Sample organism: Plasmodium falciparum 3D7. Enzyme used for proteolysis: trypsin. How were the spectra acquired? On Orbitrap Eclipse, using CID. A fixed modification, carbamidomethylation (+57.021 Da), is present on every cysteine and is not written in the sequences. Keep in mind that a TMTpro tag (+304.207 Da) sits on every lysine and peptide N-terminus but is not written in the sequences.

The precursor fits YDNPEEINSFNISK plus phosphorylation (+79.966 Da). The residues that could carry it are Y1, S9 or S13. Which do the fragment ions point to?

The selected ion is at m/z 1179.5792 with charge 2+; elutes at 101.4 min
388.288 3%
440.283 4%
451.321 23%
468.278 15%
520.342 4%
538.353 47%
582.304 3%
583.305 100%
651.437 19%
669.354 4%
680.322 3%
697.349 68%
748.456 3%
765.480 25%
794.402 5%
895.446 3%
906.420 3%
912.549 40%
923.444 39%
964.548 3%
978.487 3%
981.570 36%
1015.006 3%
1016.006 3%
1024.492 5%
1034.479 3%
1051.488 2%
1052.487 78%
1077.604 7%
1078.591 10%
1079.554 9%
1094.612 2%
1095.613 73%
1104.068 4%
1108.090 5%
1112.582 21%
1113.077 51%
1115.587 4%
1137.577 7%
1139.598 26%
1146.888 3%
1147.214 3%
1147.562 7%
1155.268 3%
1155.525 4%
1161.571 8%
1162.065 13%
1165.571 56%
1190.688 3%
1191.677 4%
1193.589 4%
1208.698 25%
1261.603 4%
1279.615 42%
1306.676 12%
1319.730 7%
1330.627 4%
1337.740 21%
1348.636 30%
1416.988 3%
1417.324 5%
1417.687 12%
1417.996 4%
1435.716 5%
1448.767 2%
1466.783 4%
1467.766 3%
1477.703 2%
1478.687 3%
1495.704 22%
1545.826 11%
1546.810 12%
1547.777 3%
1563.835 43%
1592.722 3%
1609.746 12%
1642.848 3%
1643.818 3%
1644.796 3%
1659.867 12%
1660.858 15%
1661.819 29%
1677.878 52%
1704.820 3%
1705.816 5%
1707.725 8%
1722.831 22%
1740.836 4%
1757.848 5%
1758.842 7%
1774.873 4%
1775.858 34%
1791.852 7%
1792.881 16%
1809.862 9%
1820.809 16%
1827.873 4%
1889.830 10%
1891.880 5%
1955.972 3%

A modification at S9 accounts for y2 at 538.353, y4 at 765.480 and y5 at 912.549, whereas one at S13 does not. Take b2 at 583.305, b3 at 697.349 and b6 at 1052.487: this evidence fits S9 and not Y1. The peptide is YDNPEEINS[+79.9663]FNISK; the site is S9.

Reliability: 0.99
Peak identities: 440.283 a1, 451.321 y1, 468.278 b1, 520.342 y2-H2O, 538.353 y2, 583.305 b2, 651.437 y3, 669.354 a3, 680.322 b3-NH3, 697.349 b3, 748.456 y4-NH3, 765.480 y4, 794.402 b4, 895.446 a5, 906.420 b5-NH3, 912.549 y5, 923.444 b5, 981.570 y6-H3PO4, 1024.492 a6, 1034.479 b6-H2O, 1052.487 b6, 1079.554 y6, 1095.613 y7-H3PO4, 1137.577 a7, 1147.562 b7-H2O, 1165.571 b7, 1193.589 y7, 1208.698 y8-H3PO4, 1261.603 b8-H2O, 1279.615 b8, 1306.676 y8, 1337.740 y9-H3PO4, 1348.636 b9-H3PO4, 1435.716 y9, 1466.783 y10-H3PO4, 1495.704 b10-H3PO4, 1563.835 y11-H3PO4, 1609.746 b11-H3PO4, 1644.796 y11-NH3, 1661.819 y11, 1677.878 y12-H3PO4, 1707.725 b11, 1722.831 b12-H3PO4, 1757.848 y12-H2O, 1758.842 y12-NH3, 1775.858 y12, 1809.862 b13-H3PO4, 1820.809 b12, 1889.830 b13-H2O